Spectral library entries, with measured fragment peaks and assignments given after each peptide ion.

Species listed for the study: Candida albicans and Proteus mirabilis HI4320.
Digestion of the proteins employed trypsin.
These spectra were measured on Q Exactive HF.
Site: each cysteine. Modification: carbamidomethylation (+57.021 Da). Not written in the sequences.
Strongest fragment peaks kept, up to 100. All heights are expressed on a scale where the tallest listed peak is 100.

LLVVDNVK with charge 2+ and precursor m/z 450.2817
120.081 [50] 129.102 [25](y1-H2O) 130.065 [6] 130.087 [15](y1-NH3) 136.076 [18] 139.400 [4]
141.103 [8] 143.117 [4] 147.113 [25](y1) 158.092 [12] 167.478 [4] 169.097 [5]
171.150 [18] 173.128 [15] 175.119 [29] 183.114 [5] 183.149 [9] 185.164 [20]
186.124 [10] 197.128 [4] 199.145 [16] 199.180 [100](a2) 200.140 [7] 201.124 [4]
213.160 [9] 214.120 [6] 216.905 [7] 216.924 [4] 227.175 [31](b2) 229.131 [6]
230.078 [25] 233.166 [4] 243.108 [6] 246.182 [12](y2) 283.140 [5] 286.152 [5]
301.149 [5] 302.793 [5] 311.608 [4] 314.172 [10](internal VVD) 328.902 [4] 329.146 [35](internal VDN)
330.145 [5] 343.198 [7](y3-NH3) 354.213 [5] 355.564 [4] 357.139 [4] 360.223 [15](y3)
371.240 [6] 383.194 [12] 386.214 [5] 400.219 [13] 411.185 [4] 428.213 [23](internal VVDN)
433.218 [5] 458.226 [8](y4-NH3) 475.252 [26](y4) 482.268 [6] 499.288 [7] 527.281 [6]
543.322 [9] 574.322 [28](y5) 640.378 [15] 655.384 [5](y6-H2O) 673.391 [32](y6)
Probability correct: 0.99

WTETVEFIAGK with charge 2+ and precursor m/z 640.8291
120.081 [57](immonium F) 129.102 [27](y1-H2O) 130.066 [52] 130.086 [20](y1-NH3) 132.081 [45] 136.076 [15]
147.113 [21](y1) 155.118 [13] 159.092 [100](immonium W) 170.060 [32] 170.096 [19] 173.129 [16]
175.119 [29] 181.097 [16] 183.112 [9] 187.108 [9](y2-NH3) 201.123 [16] 204.135 [34](y2)
209.093 [15] 209.127 [10] 211.143 [11] 215.119 [9] 215.823 [7] 216.116 [7]
218.655 [14] 229.118 [16] 242.130 [9] 243.112 [11] 253.098 [10] 260.137 [9](a2)
267.115 [9] 271.109 [17] 275.172 [42](y3) 277.118 [12] 294.144 [9] 296.060 [8]
314.136 [9] 323.135 [15] 330.167 [15](internal ETV) 388.256 [19](y4) 400.154 [8] 441.199 [10]
477.231 [12] 535.324 [12](y5) 555.275 [10] 587.604 [8] 664.371 [8](y6) 864.481 [13](y8)
874.456 [18] 993.491 [9]
Probability correct: 0.99

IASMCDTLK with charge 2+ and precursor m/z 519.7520
120.081 [9] 129.066 [11] 129.103 [23](y1-H2O) 130.065 [16] 130.086 [10](y1-NH3) 131.082 [6]
132.081 [15] 133.043 [10](immonium C(cam)) 136.076 [56] 142.066 [4] 143.081 [8] 143.118 [3]
147.113 [22](y1) 155.082 [5] 157.134 [48](a2) 158.093 [11] 159.078 [4] 159.092 [45]
170.060 [36] 173.092 [5] 173.128 [6] 175.119 [46] 176.082 [6] 185.129 [23](b2)
187.144 [7] 191.085 [8] 192.102 [3] 199.087 [9] 207.112 [7] 215.139 [4]
216.764 [6] 219.079 [5] 221.103 [100] 221.128 [5] 227.081 [12] 227.104 [5]
229.119 [10] 232.141 [5] 235.108 [6] 239.114 [7] 243.090 [5] 244.107 [5]
249.160 [22] 254.150 [22](b3-H2O) 255.147 [3] 260.196 [10](y2) 267.115 [10] 269.125 [6]
272.069 [4] 272.160 [5](b3) 276.065 [18] 277.154 [6] 282.146 [13] 287.138 [6]
292.079 [5] 304.161 [8] 333.086 [4] 355.138 [4] 359.103 [21](internal CDT-H2O) 360.097 [4]
361.245 [18](y3) 377.114 [21](internal CDT) 379.110 [5](internal SMC) 384.184 [7] 385.194 [5](b4-H2O) 401.214 [8]
415.188 [4] 432.220 [4] 451.231 [5] 476.273 [12](y4) 502.240 [4] 514.297 [3]
538.263 [15] 577.174 [6] 585.333 [4] 586.331 [5] 595.183 [8] 603.326 [4]
636.303 [26](y5) 648.213 [5] 649.299 [7] 666.210 [3] 666.322 [10] 689.356 [6]
690.359 [8] 748.392 [3] 749.400 [8] 760.389 [8] 761.399 [24] 767.344 [11](y6)
794.385 [4] 834.385 [6] 836.363 [3](y7-H2O) 839.429 [4] 851.401 [23] 853.392 [4]
854.377 [26](y7) 907.401 [7](y8-H2O) 924.460 [5] 925.412 [19](y8)
Probability correct: 0.99